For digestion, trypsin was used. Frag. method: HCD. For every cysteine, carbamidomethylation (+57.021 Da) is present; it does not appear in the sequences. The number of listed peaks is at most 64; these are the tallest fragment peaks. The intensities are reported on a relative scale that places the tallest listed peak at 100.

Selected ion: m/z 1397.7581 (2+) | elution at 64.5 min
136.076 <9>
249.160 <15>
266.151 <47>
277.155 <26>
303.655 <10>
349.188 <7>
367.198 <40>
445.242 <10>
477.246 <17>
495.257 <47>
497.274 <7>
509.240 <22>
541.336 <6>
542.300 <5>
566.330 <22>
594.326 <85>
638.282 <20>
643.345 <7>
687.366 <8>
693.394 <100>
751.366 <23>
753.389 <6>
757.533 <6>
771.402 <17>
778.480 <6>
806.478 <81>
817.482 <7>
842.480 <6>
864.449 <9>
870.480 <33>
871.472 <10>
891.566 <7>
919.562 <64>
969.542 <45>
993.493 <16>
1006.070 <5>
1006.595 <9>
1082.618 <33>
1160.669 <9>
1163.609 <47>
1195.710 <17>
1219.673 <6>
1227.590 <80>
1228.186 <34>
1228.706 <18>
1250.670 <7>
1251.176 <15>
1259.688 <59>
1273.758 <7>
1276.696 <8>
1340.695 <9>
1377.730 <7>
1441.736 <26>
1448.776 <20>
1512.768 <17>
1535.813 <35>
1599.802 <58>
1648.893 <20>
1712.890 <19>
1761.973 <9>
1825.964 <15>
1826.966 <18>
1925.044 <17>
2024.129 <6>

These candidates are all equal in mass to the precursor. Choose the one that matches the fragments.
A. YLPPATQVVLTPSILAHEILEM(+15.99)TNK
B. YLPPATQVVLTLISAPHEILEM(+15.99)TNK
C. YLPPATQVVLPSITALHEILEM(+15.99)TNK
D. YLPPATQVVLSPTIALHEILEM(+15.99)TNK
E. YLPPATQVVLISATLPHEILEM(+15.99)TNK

Option E, YLPPATQVVLISATLPHEILEM(+15.99)TNK.

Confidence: confident
Assignments: 136.08 Imm-Y; 249.16 a2; 266.15 int PPA; 277.16 b2; 367.20 int PPAT; 445.24 y4-CH4SO; 477.25 int LPHE; 495.26 int PPATQ; 497.27 int PATQV; 509.24 y4; 542.30 b5; 594.33 int PPATQV; 638.28 y5; 643.35 b6; 687.37 y6-CH4SO; 751.37 y6; 753.39 b7-H2O; 771.40 b7; 842.48 a8; 864.45 y7; 870.48 b8; 969.54 b9; 993.49 y8; 1082.62 b10; 1163.61 y10-CH4SO; 1195.71 b11; 1227.59 y10; 1250.67 y23-H2O^2; 1251.18 y23-NH3^2; 1259.69 y23^2; 1276.70 y11-CH4SO; 1340.70 y11; 1377.73 y12-CH4SO; 1441.74 y12; 1448.78 y13-CH4SO; 1512.77 y13; 1535.81 y14-CH4SO; 1599.80 y14; 1648.89 y15-CH4SO; 1712.89 y15; 1761.97 y16-CH4SO; 1825.96 y16; 1826.97 y16 13C; 1925.04 y17; 2024.13 y18